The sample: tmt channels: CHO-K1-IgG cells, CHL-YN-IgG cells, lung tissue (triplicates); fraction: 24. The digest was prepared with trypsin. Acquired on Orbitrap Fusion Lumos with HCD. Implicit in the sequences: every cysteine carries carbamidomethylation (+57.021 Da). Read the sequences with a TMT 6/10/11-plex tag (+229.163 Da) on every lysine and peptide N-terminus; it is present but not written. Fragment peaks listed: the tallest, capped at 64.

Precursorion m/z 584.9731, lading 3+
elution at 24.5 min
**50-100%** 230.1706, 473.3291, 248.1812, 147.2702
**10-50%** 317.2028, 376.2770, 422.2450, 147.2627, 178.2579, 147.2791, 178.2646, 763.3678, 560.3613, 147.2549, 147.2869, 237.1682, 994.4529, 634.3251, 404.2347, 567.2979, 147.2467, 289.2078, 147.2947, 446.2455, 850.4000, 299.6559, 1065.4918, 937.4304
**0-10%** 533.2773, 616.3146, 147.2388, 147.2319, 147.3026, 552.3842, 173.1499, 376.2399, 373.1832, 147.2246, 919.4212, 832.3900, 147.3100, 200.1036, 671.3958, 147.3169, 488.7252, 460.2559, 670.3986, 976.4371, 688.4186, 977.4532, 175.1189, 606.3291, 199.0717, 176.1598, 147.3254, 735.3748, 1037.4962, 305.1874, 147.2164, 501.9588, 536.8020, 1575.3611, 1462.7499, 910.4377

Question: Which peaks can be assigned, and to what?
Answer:
cleaved tag 230.1706
y2++ 237.1682
y1+ 376.2770
b2+ 446.2455
y2+ 473.3291
b3+ 533.2773
y3+ 560.3613
a4+ 606.3291
b4-H2O+ 616.3146
b4+ 634.3251
y4-NH3+ 671.3958
y4+ 688.4186
a5+ 735.3748
b5+ 763.3678
b6-H2O+ 832.3900
b6+ 850.4000
b7-H2O+ 919.4212
b7+ 937.4304
b8-H2O+ 976.4371
b8+ 994.4529
a9+ 1037.4962
b9+ 1065.4918

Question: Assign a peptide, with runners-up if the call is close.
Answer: TDSTESSGAQSPK
Confidence: 99%